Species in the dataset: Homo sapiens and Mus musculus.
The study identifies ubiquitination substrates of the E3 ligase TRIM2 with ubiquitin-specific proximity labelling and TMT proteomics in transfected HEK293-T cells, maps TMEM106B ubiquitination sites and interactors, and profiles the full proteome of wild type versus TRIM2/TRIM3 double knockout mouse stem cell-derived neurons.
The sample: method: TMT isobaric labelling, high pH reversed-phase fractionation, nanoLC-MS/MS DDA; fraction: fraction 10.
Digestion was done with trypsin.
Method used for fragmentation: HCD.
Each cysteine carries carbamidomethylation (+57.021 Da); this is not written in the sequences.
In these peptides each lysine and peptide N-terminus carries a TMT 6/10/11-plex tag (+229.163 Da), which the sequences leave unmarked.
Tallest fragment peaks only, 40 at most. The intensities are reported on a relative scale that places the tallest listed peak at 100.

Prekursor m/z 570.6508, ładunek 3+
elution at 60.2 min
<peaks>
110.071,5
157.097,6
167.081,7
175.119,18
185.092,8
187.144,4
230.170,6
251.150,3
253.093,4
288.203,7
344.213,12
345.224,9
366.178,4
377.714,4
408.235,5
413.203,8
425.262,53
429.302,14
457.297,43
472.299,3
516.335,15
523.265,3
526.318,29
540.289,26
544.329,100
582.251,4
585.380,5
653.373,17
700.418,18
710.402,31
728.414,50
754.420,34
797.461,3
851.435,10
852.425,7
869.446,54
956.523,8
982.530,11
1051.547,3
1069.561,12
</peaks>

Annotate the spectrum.
y1	175.119
y2	288.203
y3	425.262
y4	540.289
y5	653.373
y6	754.420
y6++	377.714
y7	869.446
y8	982.530
y9	1069.561
b2	344.213
b3	457.297
b4	544.329
b6	728.414
b8	956.523
y3-NH3	408.235
y4-NH3	523.265
y7-H2O	851.435
y7-NH3	852.425
y9-H2O	1051.547
b4-H2O	526.318
b6-H2O	710.402
a3	429.302
a4	516.335
a6	700.418
int. SP-CO	157.097
int. SP-H2O	167.081
int. SP	185.092
int. HI	251.150
int. DH	253.093
int. LDH	366.178
int. PSID	413.203
imm. H	110.071
cleaved tag	230.170

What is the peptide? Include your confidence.
- GGLSPSIDTLDHIR (99%)

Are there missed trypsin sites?
It has none.

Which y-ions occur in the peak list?
y1, y2, y3, y4, y5, y6, y7, y8 and y9.

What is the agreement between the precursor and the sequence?
The m/z calculates to 570.6510, so the error is -0.3 ppm.